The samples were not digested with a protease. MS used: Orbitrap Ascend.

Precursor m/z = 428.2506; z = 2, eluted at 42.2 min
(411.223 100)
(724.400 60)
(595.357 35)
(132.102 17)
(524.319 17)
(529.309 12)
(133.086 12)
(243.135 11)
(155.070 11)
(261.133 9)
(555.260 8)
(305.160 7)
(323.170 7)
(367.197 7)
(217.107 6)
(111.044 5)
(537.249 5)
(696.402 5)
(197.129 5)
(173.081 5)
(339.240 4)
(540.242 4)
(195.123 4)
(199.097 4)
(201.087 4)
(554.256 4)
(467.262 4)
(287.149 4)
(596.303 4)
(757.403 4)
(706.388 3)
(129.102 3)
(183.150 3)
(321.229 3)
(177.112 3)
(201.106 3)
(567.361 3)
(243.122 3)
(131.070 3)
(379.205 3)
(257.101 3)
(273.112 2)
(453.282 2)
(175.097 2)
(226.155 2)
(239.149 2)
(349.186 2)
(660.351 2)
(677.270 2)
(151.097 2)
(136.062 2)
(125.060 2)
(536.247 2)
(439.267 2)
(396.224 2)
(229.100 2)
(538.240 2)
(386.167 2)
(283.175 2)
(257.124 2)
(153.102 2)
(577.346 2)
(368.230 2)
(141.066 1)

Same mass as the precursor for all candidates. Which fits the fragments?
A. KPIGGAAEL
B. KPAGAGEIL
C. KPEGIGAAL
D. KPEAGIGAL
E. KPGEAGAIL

Result: A, KPIGGAAEL. Ion types: b and y; matched: 7 for A, 3 for B, 3 for C, 3 for D and 4 for E.

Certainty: secure
Assignments: y1 132.102 | b2 226.155 | y2-H2O 243.135 | int(GGAA) 257.124 | b3-H2O 321.229 | b3 339.240 | int(PIGGA) 396.224 | b5 453.282 | int(PIGGAA) 467.262 | b6 524.319 | a7 567.361 | b7-H2O 577.346 | b7 595.357 | a8 696.402 | b8-H2O 706.388 | b8 724.400